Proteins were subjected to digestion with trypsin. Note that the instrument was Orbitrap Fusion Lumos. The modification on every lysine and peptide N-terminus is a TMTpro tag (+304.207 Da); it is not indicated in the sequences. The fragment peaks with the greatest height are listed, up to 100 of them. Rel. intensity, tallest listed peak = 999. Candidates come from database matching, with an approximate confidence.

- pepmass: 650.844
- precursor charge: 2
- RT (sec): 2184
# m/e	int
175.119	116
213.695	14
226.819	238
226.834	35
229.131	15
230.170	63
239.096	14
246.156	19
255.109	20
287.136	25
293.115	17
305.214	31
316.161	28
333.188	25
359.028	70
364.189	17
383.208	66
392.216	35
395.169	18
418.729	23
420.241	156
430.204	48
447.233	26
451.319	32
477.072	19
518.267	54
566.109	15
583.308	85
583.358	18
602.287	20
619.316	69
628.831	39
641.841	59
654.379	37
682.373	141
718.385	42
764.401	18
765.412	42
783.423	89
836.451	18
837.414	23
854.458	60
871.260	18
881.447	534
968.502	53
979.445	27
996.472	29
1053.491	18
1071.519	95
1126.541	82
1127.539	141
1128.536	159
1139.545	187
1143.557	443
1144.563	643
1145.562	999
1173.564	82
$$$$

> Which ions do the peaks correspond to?
y8 881.45, b1 420.24, b3 682.37, y1 175.12, b4 783.42, b2 583.31, y6 619.32, b5 854.46, precursor-H2O++ 641.84, y5 518.27, b6 968.50, y4-NH3 430.20, b4-H2O 765.41, y7 718.39, a3 654.38, whole tag 305.21, y3-NH3 316.16, y4 447.23, y3 333.19, TAN internal 287.14, y6-NH3 602.29, y2 246.16, b5-H2O 836.45, YVT internal 364.19, y2-NH3 229.13

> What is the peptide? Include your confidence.
DYVTANSAR (confidence 99%)